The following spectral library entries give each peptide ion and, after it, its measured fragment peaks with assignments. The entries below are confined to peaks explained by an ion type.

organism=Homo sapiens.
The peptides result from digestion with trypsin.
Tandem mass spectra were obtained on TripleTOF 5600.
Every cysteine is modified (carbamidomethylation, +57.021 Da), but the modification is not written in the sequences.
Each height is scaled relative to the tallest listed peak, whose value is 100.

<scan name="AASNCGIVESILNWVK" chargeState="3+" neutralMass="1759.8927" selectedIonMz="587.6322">
<mz>301.1303 414.2118 419.1309 432.2538 504.1951 546.3038 561.2053 656.2831 659.3976 674.2811 772.4654 773.3641 859.5090 884.4043 970.5305 971.4317 988.5435 1070.5939 1087.6133</mz>
<ab>21 23 21 57 45 50 37 28 100 92 36 50 93 21 68 50 66 21 73</ab>
<assignment>"internal NW" "internal LNW" "internal SNCG" "y3" "b5" "y4" "b6" "b7-H2O" "y5" "b7" "y6" "b8" "y7" "b9-H2O" "y8-H2O" "b10-H2O" "y8" "y9-NH3" "y9"</assignment>
</scan>
Match probability: 0.99

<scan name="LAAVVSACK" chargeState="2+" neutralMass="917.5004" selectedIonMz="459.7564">
<mz>84.0795 86.0966 143.1189 157.1320 171.1114 185.1273 242.1520 256.1648 289.1337 307.1458 327.2383 355.2332 378.1854 465.2077 564.2808 663.3531 734.3782 805.4318</mz>
<ab>4 18 4 16 4 37 5 29 3 13 10 10 14 43 66 25 100 32</ab>
<assignment>"imm K-NH3" "imm L/I" "internal AV-CO" "a2" "internal AV" "b2" "internal AAV" "b3" "y2-H2O" "y2" "a4" "b4" "y3" "y4" "y5" "y6" "y7" "y8"</assignment>
</scan>
Match probability: 0.99